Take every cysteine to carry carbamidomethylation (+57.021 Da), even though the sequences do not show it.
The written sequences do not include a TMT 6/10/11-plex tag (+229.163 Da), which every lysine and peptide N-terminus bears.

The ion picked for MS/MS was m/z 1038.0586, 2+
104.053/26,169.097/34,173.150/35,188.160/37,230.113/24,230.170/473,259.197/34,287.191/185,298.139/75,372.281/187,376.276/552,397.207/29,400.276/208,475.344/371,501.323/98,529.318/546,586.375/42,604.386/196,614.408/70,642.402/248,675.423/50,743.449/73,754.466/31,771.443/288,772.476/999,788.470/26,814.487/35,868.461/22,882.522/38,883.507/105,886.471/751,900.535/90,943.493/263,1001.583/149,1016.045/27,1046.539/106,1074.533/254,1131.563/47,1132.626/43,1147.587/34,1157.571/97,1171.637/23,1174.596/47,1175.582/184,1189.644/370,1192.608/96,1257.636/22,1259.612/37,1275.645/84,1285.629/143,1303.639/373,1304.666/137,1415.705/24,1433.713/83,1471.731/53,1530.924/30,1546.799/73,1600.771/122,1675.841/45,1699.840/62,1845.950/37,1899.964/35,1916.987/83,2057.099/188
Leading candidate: GIELEDGMTQPAEVK, 99%
Modifications: only the fixed ones | Bond coverage: 14 of 14
Peak identities: 376.276: y1 +K, 475.344: y2 +V, 604.386: y3 +E, 675.423: y4 +A, 772.476: y5 +P, 900.535: y6 +Q, 1001.583: y7 +T, 1132.626: y8 +M, 1189.644: y9 +G, 1304.666: y10 +D, 1433.713: y11 +E, 1546.799: y12 +L, 1675.841: y13 +E, 287.191: b1 +G, 400.276: b2 +I, 529.318: b3 +E, 642.402: b4 +L, 771.443: b5 +E, 886.471: b6 +D, 943.493: b7 +G, 1074.533: b8 +M, 1175.582: b9 +T, 1303.639: b10 +Q, 1471.731: b12 +PA, 1600.771: b13 +E, 1699.840: b14 +V, 586.375: y3-18, 754.466: y5-18, 882.522: y6-18, 883.507: y6-17, 1171.637: y9-18, 1415.705: y11-18, 868.461: b6-18, 1157.571: b9-18, 1285.629: b10-18, 259.197: a1, 372.281: a2, 501.323: a3, 614.408: a4, 743.449: a5, 1046.539: a8, 1147.587: a9, 1275.645: a10, 169.097: internal PA, 230.113: internal TQ, 298.139: internal PAE, 397.207: internal PAEV, 104.053: M immonium, 230.170: whole tag

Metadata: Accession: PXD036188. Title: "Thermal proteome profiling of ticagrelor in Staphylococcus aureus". The sample originates from Staphylococcus aureus. Digest: trypsin. Run on Q Exactive.